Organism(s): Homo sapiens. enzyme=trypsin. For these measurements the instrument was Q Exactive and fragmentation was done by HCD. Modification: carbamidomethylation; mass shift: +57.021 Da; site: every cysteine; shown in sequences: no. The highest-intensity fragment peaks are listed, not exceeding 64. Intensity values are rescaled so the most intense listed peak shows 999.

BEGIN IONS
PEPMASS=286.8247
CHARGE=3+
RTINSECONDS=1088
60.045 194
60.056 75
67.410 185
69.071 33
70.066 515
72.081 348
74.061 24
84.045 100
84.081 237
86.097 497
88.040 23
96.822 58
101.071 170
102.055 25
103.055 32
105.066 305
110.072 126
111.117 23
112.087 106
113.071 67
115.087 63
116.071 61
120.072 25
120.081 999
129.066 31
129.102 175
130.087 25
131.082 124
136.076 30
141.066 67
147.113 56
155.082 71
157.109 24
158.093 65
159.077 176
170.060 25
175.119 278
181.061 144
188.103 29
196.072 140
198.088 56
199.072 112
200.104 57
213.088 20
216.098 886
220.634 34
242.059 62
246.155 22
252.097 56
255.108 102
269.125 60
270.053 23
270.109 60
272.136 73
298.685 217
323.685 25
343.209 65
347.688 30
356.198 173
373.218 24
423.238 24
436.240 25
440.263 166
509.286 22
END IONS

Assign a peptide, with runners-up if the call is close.
FDRPPAR (confident, 99%)

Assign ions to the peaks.
- F immonium, 120.081
- P immonium, 70.066
- y1, 175.119
- y5^2+, 298.685
- y6^2+, 356.198
- y4, 440.263
- R-NH3 immonium, 112.087
- y3, 343.209
- y1-NH3, 158.093
- y4^2+, 220.634
- y6-NH3^2+, 347.688
- y1-H2O, 157.109
- y4-NH3, 423.238
- D immonium, 88.040
- y2, 246.155

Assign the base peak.
At m/z 120.081: F immonium, corresponding to the immonium ion of phenylalanine.

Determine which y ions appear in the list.
y1, y2, y3, y4, y5 and y6.

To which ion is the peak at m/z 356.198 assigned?
For m/z 356.198, the assignment is y6^2+: the last 6 residues (DRPPAR), charge 2+.

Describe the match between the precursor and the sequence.
Compared with the calculated m/z (286.8242), the error amounts to +1.7 ppm.